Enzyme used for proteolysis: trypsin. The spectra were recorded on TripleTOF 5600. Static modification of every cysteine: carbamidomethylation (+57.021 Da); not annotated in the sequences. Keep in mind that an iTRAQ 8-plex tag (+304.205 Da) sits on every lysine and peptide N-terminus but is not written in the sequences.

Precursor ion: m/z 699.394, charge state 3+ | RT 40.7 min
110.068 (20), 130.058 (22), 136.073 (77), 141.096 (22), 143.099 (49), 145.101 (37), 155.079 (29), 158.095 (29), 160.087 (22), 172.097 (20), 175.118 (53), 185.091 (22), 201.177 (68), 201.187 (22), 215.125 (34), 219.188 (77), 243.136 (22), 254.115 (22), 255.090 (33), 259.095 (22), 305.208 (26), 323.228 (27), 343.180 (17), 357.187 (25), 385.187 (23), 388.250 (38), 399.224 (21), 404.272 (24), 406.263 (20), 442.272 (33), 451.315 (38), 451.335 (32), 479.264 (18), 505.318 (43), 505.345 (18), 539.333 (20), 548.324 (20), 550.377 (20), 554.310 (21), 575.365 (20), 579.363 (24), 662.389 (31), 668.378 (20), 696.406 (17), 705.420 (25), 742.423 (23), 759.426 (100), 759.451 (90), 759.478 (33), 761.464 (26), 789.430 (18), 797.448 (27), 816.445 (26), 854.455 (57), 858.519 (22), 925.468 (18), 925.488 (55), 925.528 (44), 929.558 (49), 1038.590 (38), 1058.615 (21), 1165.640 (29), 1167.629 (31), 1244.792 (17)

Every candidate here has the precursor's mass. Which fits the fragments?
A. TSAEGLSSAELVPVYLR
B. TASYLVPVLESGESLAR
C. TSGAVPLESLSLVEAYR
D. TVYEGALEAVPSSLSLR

D fits best. b and y ions that find a matching peak: 2 for A, 2 for B, 2 for C and 11 for D.

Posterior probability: 99%
Identified fragments:
136.073 Y immonium
158.095 y1-17
175.118 y1
406.263 b1
575.365 y5
662.389 y6
742.423 y7-17
759.426 y7
797.448 b4
854.455 b5
858.519 y8
925.488 b6
929.558 y9
1038.590 b7
1167.629 b8